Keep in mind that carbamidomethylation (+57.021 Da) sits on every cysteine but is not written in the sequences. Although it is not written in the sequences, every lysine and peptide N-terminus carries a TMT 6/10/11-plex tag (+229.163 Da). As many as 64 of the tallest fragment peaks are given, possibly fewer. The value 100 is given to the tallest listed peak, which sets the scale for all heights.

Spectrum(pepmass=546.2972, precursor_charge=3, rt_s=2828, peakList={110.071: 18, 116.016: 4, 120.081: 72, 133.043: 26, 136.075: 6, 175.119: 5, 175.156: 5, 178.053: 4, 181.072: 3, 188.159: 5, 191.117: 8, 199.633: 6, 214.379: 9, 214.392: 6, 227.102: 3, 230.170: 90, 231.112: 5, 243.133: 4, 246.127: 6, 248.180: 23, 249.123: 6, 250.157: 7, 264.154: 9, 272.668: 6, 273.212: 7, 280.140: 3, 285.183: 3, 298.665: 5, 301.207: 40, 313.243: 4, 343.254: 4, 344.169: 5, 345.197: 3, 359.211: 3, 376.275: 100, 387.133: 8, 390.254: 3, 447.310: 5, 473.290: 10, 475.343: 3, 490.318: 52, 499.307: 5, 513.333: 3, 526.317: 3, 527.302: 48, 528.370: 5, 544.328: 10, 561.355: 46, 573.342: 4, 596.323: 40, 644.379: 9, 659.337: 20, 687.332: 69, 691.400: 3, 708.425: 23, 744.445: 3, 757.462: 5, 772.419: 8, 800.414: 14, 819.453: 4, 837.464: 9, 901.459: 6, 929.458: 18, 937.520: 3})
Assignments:
120.081,imm(F)
133.043,imm(C(cam))
227.102,internal-PE
230.170,tag ion
243.133,internal-IE
272.668,y3-NH3++
273.212,a1
301.207,b1
376.275,y1
387.133,internal-PEC
473.290,y2-NH3
490.318,y2
499.307,a3
527.302,b3
544.328,y3-NH3
561.355,y3
659.337,a4
687.332,b4
691.400,y4-NH3
708.425,y4
772.419,a5
800.414,b5
819.453,y5-H2O
837.464,y5
901.459,a6
929.458,b6
ID: APECIEFANK, confident
Precursor mass error: +0.1 ppm
Matched intensity: 74%
Bond coverage: 8 of 9
Order not shown by the fragments: P2-E3

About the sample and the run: Enzyme used for proteolysis: trypsin.